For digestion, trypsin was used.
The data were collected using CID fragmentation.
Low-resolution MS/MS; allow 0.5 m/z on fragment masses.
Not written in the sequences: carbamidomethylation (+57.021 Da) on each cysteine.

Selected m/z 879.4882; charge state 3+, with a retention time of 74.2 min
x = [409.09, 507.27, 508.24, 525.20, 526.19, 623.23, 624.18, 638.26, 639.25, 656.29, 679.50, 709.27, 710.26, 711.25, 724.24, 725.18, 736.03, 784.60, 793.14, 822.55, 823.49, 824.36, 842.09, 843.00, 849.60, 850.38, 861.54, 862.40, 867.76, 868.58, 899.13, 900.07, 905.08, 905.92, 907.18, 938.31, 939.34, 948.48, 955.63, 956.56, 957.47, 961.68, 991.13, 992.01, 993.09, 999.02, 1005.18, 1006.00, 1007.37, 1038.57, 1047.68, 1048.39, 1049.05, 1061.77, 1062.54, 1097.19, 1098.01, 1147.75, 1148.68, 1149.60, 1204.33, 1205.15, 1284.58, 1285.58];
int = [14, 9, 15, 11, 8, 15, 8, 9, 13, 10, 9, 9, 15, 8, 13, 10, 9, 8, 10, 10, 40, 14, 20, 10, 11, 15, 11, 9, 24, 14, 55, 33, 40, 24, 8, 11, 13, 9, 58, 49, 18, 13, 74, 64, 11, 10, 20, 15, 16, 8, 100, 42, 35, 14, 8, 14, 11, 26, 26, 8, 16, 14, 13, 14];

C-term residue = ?
The residue is lysine (K).

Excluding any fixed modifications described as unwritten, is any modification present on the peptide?
The answer is no.

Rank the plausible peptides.
QTITVLALNNAAMGSLTSGHPLSVIK (0.99)

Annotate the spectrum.
y6 or b6 = 656.29, b8-H2O = 822.55, b8-NH3 = 823.49, b8-NH3 M+1 = 824.36, y17 2+ = 842.09, y8 or b17 2+ = 850.38, y18 2+ = 899.13, y19 2+ = 955.63, y20 2+ or b20 2+ = 991.13, y10 = 1038.57, y21 2+ = 1047.68, y22 2+ = 1097.19, y23 2+ = 1147.75, y24 2+ = 1204.33

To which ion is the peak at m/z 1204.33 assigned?
The peak at m/z 1204.33 is y24 2+: the last 24 residues (ITVLALNNAAMGSLTSGHPLSVIK), charge 2+.